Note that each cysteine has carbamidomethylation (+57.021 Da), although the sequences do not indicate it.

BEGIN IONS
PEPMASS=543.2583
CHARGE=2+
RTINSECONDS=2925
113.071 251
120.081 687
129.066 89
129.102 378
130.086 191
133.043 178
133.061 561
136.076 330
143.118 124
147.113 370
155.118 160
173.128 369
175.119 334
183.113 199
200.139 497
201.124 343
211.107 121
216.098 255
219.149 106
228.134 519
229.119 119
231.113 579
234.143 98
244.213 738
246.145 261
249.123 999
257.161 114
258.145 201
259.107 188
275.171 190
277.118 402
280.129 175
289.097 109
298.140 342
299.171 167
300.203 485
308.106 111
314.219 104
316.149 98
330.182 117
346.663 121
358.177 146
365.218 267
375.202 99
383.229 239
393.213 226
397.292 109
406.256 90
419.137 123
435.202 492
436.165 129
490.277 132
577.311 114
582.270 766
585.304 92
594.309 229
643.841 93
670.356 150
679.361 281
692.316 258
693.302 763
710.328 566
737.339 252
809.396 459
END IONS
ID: EFVQFCQK (0.99)
Modifications: only the fixed ones
Calculated monoisotopic mass: 1084.5012 Da
Precursor mass error: +0.8 ppm
Matched intensity: 41%
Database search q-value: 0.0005
Protein match: aspartate--tRNA ligase (EHI_175050, C4LZN0)
Species: Entamoeba histolytica
Order not fixed by the main ion series: E1-F2
Peak annotations: y1 +K = 147.113, y2 +Q = 275.171, y3 +C = 435.202, y4 +F = 582.270, y5 +Q = 710.328, y6 +V = 809.396, b2 +EF = 277.118, y1-18 = 129.102, y1-17 = 130.086, y2-18 = 257.161, y2-17 = 258.145, y5-17 = 693.302, b2-18 = 259.107, b3-18 = 358.177, a2 = 249.123, internal FVQ = 375.202, internal QFC = 436.165, Imm-F = 120.081, Imm-C(cam) = 133.043

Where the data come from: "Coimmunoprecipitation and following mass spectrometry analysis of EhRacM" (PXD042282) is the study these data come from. This one is from Entamoeba histolytica HM-1:IMSS. DSP crosslinking, anti-HA agarose immunoprecipitation, HA-peptide elution; SP3 cleanup, reduction/alkylation, on-bead trypsin digestion; nanoLC C18 reverse-phase, Orbitrap Fusion Lumos DDA with HCD; Mascot/Scaffold search. Conditions of this sample: strain: HM-1:IMSS; material: trophozoites; genotype: empty vector (pEhEx-HA mock); treatment: DSP crosslinking; medium: BIS medium; extract: anti-HA co-immunoprecipitation eluate. Protease: trypsin. The instrument in this experiment was Orbitrap Fusion Lumos.